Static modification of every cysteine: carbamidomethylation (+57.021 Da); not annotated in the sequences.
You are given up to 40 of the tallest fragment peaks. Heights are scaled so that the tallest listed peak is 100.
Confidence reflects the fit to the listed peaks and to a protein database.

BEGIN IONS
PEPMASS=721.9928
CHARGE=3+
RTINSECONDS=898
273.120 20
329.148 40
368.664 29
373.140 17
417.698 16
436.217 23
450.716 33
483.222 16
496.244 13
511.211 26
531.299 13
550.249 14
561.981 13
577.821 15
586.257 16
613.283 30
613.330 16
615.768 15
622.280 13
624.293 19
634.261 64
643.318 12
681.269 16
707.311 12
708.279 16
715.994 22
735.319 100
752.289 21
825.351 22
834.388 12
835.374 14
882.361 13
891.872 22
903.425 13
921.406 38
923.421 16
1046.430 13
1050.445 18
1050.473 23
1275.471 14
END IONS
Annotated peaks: 634.26 = y5 | 735.32 = y6 +T | 834.39 = y7 +V | 417.70 = y7++ | 921.41 = y8 +S | 1050.45 = y9 +E | 329.15 = b3 +VDN | 496.24 = b5-NH3 | 624.29 = b6-NH3 | 715.99 = precursor-H2O+++ | 273.12 = int. QSG | 373.14 = int. EQD
Matches: {"VDNALQSGNSQESVTEQDS[+27.9949]K": "speculative, 30%"}
Measured neutral mass: 2162.957 Da

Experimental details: The protease used was trypsin. Acquisition instrument: Q Exactive.